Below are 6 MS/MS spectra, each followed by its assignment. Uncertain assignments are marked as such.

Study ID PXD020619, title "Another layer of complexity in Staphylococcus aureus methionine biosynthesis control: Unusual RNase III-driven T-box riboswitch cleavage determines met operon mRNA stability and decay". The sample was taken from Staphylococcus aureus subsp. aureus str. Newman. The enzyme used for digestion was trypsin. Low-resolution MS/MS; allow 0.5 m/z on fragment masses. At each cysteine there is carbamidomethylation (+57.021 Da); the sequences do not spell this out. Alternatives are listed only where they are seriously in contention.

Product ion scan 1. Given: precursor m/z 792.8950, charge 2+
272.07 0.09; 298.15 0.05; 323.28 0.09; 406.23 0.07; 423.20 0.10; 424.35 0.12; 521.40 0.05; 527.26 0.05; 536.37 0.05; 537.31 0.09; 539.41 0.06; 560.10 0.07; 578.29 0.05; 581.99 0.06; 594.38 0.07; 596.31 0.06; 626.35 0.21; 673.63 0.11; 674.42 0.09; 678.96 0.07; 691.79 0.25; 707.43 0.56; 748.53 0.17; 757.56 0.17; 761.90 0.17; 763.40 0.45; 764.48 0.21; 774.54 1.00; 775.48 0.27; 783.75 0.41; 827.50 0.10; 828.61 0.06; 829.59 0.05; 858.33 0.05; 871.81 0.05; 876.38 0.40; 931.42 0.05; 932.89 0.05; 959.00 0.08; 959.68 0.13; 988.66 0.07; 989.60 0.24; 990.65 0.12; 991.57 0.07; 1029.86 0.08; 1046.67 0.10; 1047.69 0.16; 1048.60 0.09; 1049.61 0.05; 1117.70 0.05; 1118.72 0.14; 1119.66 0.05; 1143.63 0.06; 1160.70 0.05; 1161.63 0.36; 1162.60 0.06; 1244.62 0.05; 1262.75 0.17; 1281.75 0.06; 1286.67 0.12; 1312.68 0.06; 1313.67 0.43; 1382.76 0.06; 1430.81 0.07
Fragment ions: 323.28 [y3], 424.35 [y4], 539.41 [y5], 626.35 [y6], 763.40 [y7], 876.38 [y8], 989.60 [y9], 1118.72 [y10], 560.10 [y10^2], 1281.75 [y11], 1382.76 [y12], 691.79 [y12^2], 596.31 [b5], 959.68 [b8], 1046.67 [b9], 1161.63 [b10], 1262.75 [b11], 1430.81 [b13], 406.23 [y4-H2O], 521.40 [y5-H2O], 578.29 [b5-H2O], 1143.63 [b10-H2O], 1244.62 [b11-H2O], 783.75 [p-H2O^2], 764.48 [y7 M+1], 990.65 [y9 M+1], 1119.66 [y10 M+1], 1162.60 [b10 M+1]
Likeliest peptide: MATYEILHSDTPAK[+8.0142]
Conf.: confident, 99%
Theoretical neutral mass: 1583.7745 Da; Matched intensity: 46%; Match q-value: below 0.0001; Protein: Transcription antitermination protein NusB (nusB, A6QH69); Protein positions: 85-98; Organism: Staphylococcus aureus

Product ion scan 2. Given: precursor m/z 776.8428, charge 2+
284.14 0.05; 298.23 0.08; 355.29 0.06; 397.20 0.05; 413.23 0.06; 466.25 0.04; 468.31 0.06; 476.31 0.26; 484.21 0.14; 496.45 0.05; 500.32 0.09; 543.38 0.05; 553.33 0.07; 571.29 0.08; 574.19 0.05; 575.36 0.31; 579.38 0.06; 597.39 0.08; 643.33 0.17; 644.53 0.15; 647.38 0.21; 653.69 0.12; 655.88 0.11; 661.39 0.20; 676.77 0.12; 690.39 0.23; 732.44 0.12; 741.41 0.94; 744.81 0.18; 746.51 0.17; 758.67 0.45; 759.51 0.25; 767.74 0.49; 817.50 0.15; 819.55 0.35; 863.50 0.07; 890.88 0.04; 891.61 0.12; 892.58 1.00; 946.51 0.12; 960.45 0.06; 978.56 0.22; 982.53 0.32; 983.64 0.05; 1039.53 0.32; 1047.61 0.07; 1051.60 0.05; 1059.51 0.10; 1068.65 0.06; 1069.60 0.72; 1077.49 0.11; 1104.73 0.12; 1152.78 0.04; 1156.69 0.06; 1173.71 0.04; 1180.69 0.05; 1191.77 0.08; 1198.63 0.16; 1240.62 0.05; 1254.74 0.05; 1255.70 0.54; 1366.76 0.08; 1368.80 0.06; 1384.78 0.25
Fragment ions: 476.31 [y3], 575.36 [y4], 690.39 [y5], 819.55 [y6], 982.53 [y7], 1069.60 [y8], 1198.63 [y9], 1255.70 [y10], 1384.78 [y11], 741.41 [y12^2], 298.23 [b3], 355.29 [b4], 484.21 [b5], 571.29 [b6], 863.50 [b8], 978.56 [b9], 1077.49 [b10], 1240.62 [b11], 1368.80 [b12], 1051.60 [y8-H2O], 1180.69 [y9-H2O], 1366.76 [y11-H2O], 732.44 [y12-H2O^2], 466.25 [b5-H2O], 553.33 [b6-H2O], 960.45 [b9-H2O], 1059.51 [b10-H2O], 543.38 [a6], 767.74 [p-H2O^2], 983.64 [y7 M+1]
Likeliest peptide: APEGESYEDVYQR[+10.0083]
Conf.: confident, 99%
Theoretical neutral mass: 1551.6717 Da; Matched intensity: 55%; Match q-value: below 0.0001; Protein: phosphoglycerate mutase (2,3-diphosphoglycerate-dependent) (NWMN_0367, A0A0H3K6X8); Protein positions: 125-137; Organism: Staphylococcus aureus

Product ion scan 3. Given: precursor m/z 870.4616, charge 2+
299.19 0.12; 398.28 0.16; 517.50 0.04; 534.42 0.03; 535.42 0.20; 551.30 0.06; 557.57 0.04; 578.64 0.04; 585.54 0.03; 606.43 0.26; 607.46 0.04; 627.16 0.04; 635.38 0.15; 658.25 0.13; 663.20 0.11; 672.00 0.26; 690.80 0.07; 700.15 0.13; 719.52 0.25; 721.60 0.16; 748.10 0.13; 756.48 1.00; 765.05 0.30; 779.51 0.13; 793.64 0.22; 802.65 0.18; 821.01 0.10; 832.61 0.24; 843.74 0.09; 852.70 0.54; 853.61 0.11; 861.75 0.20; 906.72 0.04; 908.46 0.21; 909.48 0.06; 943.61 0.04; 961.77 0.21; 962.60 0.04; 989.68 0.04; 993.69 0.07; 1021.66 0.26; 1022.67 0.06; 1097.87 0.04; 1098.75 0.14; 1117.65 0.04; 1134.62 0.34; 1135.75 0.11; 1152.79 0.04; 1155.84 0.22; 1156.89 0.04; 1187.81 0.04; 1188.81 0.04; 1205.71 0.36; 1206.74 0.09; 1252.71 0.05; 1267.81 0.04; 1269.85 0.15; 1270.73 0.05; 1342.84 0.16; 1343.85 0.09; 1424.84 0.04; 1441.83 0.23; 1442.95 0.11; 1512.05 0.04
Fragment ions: 299.19 [y3], 398.28 [y4], 535.42 [y5], 606.43 [y6], 719.52 [y7], 832.61 [y8], 961.77 [y9], 1098.75 [y10], 1155.84 [y11], 578.64 [y11^2], 1269.85 [y12], 635.38 [y12^2], 700.15 [y13^2], 1512.05 [y14], 756.48 [y14^2], 821.01 [y15^2], 585.54 [b5], 779.51 [b7], 908.46 [b8], 1021.66 [b9], 1134.62 [b10], 1205.71 [b11], 1342.84 [b12], 672.00 [b12^2], 1441.83 [b13], 721.60 [b13^2], 765.05 [b14^2], 793.64 [b15^2], 517.50 [y5-H2O], 943.61 [y9-H2O], 1252.71 [y12-NH3], 1117.65 [b10-NH3], 1187.81 [b11-H2O], 1188.81 [b11-NH3], 1424.84 [b13-NH3], 993.69 [a9], 861.75 [p-H2O^2], 607.46 [y6 M+1], 909.48 [b8 M+1], 962.60 [y9 M+1], 1022.67 [b9 M+1], 1135.75 [b10 M+1], 1156.89 [y11 M+1], 1206.74 [b11 M+1], 1270.73 [y12 M+1], 1343.85 [b12 M+1], 1442.95 [b13 M+1]
Likeliest peptide: VELENGHEILAHVSGK[+8.0142]
Conf.: confident, 99%
Theoretical neutral mass: 1738.9093 Da; Matched intensity: 81%; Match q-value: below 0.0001; Protein: Translation initiation factor IF-1 (infA, A6QJ70); Protein positions: 24-39; Organism: Staphylococcus aureus

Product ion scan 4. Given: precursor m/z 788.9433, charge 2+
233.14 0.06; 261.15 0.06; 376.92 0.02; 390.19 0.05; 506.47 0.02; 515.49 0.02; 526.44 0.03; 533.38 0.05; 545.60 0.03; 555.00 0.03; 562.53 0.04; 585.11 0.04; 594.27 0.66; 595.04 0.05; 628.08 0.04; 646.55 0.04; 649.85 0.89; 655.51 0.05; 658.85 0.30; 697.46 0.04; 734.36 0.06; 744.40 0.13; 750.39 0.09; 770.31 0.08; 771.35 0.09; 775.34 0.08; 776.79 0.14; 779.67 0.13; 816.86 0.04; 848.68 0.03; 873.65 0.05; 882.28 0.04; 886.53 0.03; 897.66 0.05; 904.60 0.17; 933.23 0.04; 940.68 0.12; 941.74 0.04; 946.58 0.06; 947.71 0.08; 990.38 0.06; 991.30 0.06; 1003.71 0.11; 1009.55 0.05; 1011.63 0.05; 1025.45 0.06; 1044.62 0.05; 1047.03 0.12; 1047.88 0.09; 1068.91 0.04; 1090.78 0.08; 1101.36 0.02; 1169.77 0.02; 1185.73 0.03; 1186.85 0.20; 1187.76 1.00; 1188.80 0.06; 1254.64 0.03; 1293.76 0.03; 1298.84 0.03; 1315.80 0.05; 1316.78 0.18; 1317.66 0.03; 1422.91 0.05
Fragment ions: 533.38 [y4], 646.55 [y5], 904.60 [y7], 1003.71 [y8], 1090.78 [y9], 1187.76 [y10], 594.27 [y10^2], 1316.78 [y11], 658.85 [y11^2], 261.15 [b2], 390.19 [b3], 1044.62 [b9], 1293.76 [b11], 1422.91 [b12], 515.49 [y4-H2O], 886.53 [y7-H2O], 1169.77 [y10-H2O], 1298.84 [y11-H2O], 649.85 [y11-H2O^2], 655.51 [b6-H2O], 233.14 [a2], 779.67 [p-H2O^2], 1188.80 [y10 M+1], 1317.66 [y11 M+1]
Likeliest peptide: FIEPSVEEIK[+8.0142]LEK[+8.0142]
Conf.: confident, 99%
Theoretical neutral mass: 1575.8731 Da; Matched intensity: 63%; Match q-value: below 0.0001; Protein: Phosphoribosylformylglycinamidine synthase subunit PurL (purL, A6QFS7); Protein positions: 4-16; Organism: Staphylococcus aureus

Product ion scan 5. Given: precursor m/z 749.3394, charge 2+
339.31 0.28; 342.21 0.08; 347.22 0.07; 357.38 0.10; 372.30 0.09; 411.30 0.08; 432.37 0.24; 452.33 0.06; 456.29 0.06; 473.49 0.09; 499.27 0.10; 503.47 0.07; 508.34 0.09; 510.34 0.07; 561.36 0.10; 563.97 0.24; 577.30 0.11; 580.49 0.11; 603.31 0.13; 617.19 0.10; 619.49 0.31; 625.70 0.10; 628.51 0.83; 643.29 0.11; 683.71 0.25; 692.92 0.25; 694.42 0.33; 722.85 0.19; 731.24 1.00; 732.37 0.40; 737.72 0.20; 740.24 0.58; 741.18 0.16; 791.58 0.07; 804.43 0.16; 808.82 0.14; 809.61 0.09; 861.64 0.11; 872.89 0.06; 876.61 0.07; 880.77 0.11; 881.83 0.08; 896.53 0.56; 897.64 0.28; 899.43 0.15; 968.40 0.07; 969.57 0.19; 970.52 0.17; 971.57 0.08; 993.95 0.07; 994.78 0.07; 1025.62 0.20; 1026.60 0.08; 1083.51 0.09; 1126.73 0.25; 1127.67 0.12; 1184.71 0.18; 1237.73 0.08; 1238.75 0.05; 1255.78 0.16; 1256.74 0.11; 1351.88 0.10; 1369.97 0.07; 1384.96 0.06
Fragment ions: 432.37 [y3], 694.42 [y5], 896.53 [y7], 1025.62 [y8], 1126.73 [y9], 563.97 [y9^2], 1255.78 [y10], 628.51 [y10^2], 692.92 [y11^2], 372.30 [b3], 804.43 [b7], 791.58 [y6-H2O], 619.49 [y10-H2O^2], 456.29 [b4-NH3], 740.24 [p-H2O^2], 897.64 [y7 M+1], 1026.60 [y8 M+1], 1127.67 [y9 M+1], 1256.74 [y10 M+1]
Likeliest peptide: IEETESDFDREK
Conf.: confident, 99%
Theoretical neutral mass: 1496.6631 Da; Matched intensity: 45%; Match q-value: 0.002; Protein: Chaperonin GroEL (groEL, A6QIM7); Protein positions: 351-362; Organism: Staphylococcus aureus

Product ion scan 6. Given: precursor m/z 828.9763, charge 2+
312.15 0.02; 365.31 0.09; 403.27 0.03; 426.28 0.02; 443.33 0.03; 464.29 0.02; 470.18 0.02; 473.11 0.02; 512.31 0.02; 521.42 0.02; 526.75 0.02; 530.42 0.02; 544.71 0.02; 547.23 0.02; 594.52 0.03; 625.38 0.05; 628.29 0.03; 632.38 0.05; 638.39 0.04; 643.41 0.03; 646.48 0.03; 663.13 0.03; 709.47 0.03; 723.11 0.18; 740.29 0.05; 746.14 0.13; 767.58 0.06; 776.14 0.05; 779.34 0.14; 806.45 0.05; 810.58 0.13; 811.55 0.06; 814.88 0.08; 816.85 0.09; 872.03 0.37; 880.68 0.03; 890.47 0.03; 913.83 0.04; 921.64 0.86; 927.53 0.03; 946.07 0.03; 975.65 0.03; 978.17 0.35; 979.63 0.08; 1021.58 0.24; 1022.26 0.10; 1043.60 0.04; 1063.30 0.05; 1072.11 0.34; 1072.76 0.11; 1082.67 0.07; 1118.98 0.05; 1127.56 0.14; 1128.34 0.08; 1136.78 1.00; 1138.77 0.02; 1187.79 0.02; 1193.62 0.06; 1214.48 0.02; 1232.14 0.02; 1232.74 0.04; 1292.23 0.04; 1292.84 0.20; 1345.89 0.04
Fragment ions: none
Likeliest peptide: none found